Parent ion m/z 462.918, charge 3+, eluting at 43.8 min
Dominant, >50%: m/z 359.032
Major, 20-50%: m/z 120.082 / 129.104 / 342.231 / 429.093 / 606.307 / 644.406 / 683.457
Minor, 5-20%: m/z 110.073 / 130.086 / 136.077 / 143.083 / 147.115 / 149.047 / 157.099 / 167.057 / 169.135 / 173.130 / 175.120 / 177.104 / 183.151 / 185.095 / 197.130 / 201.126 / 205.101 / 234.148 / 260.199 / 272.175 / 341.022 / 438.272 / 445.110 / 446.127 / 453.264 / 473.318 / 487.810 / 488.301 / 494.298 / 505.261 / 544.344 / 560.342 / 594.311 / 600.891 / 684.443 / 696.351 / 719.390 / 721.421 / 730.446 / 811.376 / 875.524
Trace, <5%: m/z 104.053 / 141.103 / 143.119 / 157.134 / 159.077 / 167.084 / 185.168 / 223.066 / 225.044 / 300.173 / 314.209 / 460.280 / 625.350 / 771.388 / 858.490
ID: EEAPTHLNSFLK selected as M+1, probability 15% / AHASLNPALFSMK, probability 15%
Annotated peaks, assuming the first: y1 = 147.115, y2 = 260.199, y4 = 494.298, y6 = 721.421, y7 = 858.490, y1-H2O = 129.104, y1-NH3 = 130.086, imm. H = 110.073, imm. F = 120.082

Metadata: Origin (species): Homo sapiens. Experimental condition: strain: HK-2; material: cells. Digestion: trypsin. Mass spectrometer Q Exactive, fragmentation HCD.